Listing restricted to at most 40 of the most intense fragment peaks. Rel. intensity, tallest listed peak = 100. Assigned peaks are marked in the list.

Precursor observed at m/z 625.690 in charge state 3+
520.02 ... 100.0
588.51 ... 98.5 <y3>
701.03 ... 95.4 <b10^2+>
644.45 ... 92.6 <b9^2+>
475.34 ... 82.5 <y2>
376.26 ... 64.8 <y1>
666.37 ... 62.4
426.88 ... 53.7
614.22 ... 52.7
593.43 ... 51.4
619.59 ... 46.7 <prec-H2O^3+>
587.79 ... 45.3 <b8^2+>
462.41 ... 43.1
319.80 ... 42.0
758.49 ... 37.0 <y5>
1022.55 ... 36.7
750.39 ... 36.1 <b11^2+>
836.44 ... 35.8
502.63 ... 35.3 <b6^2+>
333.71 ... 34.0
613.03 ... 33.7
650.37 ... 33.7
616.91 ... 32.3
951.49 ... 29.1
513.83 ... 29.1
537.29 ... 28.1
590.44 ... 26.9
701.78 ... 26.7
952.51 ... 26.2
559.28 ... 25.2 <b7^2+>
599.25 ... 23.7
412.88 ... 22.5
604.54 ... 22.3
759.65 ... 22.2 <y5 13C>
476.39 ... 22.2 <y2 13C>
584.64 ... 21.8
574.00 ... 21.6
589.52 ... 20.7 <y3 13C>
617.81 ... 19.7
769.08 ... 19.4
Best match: (+229.16)-NTFDHC(+57.02)LGLLVK(+229.16) (confidence 0.99)
Modified residues: a TMT 6/10/11-plex tag on the N-terminus, carbamidomethylation on C6 and a TMT 6/10/11-plex tag on K12
Formula: C79[13C]8H141N19[15N]2O22S
Calculated mass: 1874.0490 Da
Share of listed intensity explained: 44%
Backbone bonds with an ion: 6 of 11
Source protein: Cell migration-inducing and hyaluronan-binding protein (CEMIP, Q8WUJ3)
Position in protein: 623-634
Protein's organism: Homo sapiens
Observed mass: 1874.048 Da
Stretches of unproven order: N1-C6

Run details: The material is from Homo sapiens. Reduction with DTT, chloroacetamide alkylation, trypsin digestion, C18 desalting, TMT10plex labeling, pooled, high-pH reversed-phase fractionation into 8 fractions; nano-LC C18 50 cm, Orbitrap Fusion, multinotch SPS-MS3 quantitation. enzyme=trypsin. For these measurements the instrument was Orbitrap Fusion and fragmentation was done by CID. Fragment tolerance: 0.5 m/z.